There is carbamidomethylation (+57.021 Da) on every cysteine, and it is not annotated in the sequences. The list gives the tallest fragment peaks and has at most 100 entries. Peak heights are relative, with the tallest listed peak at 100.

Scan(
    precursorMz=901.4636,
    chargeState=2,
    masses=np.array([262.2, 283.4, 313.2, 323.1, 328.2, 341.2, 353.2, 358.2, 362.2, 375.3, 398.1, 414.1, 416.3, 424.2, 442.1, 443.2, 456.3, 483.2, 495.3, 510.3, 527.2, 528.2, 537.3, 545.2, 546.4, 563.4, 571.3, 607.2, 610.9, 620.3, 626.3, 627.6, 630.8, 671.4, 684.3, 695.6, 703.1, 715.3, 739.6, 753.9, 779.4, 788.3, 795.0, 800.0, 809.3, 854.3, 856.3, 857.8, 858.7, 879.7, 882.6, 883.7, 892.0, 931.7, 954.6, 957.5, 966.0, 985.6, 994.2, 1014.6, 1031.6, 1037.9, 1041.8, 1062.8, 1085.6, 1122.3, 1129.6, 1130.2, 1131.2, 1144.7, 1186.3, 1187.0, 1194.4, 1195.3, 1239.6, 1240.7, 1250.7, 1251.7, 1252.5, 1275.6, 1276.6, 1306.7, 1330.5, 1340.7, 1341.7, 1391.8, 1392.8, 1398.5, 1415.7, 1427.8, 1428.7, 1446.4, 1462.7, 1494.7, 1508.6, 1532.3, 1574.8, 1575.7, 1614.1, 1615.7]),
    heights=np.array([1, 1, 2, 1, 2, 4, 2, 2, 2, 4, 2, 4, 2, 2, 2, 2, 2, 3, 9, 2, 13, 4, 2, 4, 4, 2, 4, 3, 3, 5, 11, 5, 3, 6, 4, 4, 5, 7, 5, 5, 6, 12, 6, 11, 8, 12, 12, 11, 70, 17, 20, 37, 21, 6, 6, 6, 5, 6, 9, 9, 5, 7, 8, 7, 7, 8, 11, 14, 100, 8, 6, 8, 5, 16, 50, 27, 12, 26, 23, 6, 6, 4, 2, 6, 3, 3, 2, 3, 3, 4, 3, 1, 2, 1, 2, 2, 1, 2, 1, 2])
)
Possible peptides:
#1 LNFSTPTSTNIVSVCR[Label:13C(6)] (high)
Modifications: a heavy SILAC label on R16 | Monoisotopic mass: 1800.9136 Da | Mass error: -0.5 ppm | Explained intensity: 20% | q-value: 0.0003 | Taxon: Homo sapiens | Measured neutral mass: 1800.913 Da
Annotation: 341.2 y(2); 358.2 b(3)-NH3; 375.3 b(3); 510.3 y(4)-NH3; 527.2 y(4); 528.2 y(4) isotope; 545.2 b(5)-H2O; 563.4 b(5); 620.3 y(11)++; 626.3 y(5); 739.6 y(6); 788.3 y(14)++; 954.6 y(8); 1239.6 y(11); 1240.7 y(11) isotope; 1275.6 b(12); 1340.7 y(12); 1341.7 y(12) isotope; 1427.8 y(13); 1428.7 y(13) isotope

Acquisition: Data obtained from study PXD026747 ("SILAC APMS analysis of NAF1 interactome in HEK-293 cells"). Species: Homo sapiens. Experimental condition: strain: Flp-In T-REx 293; material: cells; time: 3 h induction. Proteins were subjected to digestion with trypsin. Mass spectrometer: LTQ Orbitrap Elite. MS2 resolution: low (0.5 m/z tolerance).